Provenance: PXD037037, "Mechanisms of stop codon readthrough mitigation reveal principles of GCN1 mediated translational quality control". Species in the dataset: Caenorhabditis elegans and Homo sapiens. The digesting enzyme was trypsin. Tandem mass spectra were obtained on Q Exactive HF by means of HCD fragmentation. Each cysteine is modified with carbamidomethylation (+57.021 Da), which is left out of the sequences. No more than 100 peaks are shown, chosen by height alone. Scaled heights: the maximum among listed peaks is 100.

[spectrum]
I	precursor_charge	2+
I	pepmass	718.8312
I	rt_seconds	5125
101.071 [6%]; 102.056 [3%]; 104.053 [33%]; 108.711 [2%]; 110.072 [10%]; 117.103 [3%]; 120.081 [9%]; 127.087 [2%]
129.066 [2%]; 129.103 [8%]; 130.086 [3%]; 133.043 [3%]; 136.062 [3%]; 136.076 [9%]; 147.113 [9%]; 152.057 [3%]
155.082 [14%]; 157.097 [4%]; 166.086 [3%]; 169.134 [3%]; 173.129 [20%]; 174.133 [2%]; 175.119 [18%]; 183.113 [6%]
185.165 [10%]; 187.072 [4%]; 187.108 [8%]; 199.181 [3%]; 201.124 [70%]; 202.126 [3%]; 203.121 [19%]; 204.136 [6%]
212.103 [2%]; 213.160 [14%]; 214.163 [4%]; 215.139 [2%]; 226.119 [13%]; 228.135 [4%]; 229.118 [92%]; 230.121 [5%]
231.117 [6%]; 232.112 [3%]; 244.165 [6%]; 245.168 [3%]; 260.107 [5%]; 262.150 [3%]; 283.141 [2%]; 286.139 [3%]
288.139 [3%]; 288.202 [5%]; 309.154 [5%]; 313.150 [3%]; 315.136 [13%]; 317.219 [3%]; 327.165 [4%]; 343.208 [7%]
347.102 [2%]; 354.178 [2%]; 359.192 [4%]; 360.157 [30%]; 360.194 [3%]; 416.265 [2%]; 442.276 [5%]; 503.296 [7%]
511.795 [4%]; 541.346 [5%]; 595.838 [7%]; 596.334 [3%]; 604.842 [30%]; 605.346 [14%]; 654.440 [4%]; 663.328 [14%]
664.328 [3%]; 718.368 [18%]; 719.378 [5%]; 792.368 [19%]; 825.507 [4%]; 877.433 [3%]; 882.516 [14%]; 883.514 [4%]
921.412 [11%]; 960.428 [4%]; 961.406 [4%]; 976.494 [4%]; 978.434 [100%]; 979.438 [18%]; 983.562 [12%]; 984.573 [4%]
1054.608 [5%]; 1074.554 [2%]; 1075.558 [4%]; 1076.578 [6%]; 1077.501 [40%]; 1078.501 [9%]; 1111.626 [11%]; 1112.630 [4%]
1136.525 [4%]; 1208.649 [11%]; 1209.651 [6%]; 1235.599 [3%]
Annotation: immonium Q at 101.071; immonium E at 102.056; immonium M at 104.053; internal VG-CO at 129.103; immonium C(cam) at 133.043; internal VG at 157.097; y1 at 175.119; internal GE at 187.072; a2 at 201.124; a2 M+1 at 202.126; internal MV-CO at 203.121; b2 at 229.118; b2 M+1 at 230.121; internal MV at 231.117; internal VGE at 286.139; internal MVG at 288.139; y2 at 288.202; b3 at 360.157; y3 at 416.265; y4 at 503.296; y5 at 663.328; y5 M+1 at 664.328; y6 at 792.368; y7 at 921.412; y8-H2O at 960.428; y8-NH3 at 961.406; y8 at 978.434; y8 M+1 at 979.438; y9 at 1077.501; y9 M+1 at 1078.501
Putative peptide: DLMVGEECSQLR (0.99)
PTMs: only the fixed ones
Calculated mass: 1435.6436 Da
Mass error: +3.0 ppm
Cleavages seen: 10 of 11
Species: Caenorhabditis elegans
Observed mass: 1435.648 Da